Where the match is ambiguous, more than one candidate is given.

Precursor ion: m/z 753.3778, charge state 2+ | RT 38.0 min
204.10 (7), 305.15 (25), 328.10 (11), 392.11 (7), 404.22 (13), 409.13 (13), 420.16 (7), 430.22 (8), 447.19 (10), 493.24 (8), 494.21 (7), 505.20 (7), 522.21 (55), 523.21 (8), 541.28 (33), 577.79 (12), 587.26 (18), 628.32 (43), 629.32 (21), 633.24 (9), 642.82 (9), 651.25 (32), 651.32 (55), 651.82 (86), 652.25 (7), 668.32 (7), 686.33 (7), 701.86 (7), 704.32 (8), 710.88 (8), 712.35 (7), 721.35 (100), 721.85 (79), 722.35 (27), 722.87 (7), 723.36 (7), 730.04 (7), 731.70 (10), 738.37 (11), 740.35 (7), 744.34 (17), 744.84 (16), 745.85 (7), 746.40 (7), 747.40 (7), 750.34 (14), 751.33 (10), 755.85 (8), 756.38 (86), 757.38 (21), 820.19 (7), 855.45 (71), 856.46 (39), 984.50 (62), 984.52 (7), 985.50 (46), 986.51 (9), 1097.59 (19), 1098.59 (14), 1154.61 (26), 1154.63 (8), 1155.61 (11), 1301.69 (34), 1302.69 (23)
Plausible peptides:
1. GM(+15.99)FGLEVQSHVTGK: confident
Theoretical neutral mass: 1504.7344 Da
Precursor error: +4.4 ppm
Intensity explained: 57%
Backbone bonds with an ion: 11 of 13
Neutral mass: 1504.741 Da
Termini: one end was not made by the enzyme
Order not shown by the fragments: G1-M2, G13-K14
Assigned peaks:
y2 204.10
y3 305.15
y4 404.22
y5 541.28
y6 628.32
y7 756.38
y8 855.45
y9 984.50
y9++ 493.24
y10 1097.59
y11 1154.61
y11++ 577.79
y12 1301.69
b4 409.13
b5 522.21
b6 651.25
b7 750.34
y7-H2O 738.37
b4-NH3 392.11
b5-NH3 505.20
b6-H2O 633.24
y12++ or b12++ 651.82
parent-H2O++ 744.34
y6 13C 629.32
y7 13C 757.38
y8 13C 856.46
y10 13C 1098.59

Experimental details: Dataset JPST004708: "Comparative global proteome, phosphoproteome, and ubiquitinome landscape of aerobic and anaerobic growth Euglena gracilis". Source species: Euglena gracilis. The sample: strain: NIES-48; material: cells; treatment: aerobic; medium: nitrogen-free modified Cramer-Myers medium pH 3.5; extract: K-epsilon-GG ubiquitin remnant peptide enrichment; method: timsTOF HT, 60 min gradient, DDA. For digestion, trypsin was used. Fragment tolerance: 0.5 m/z.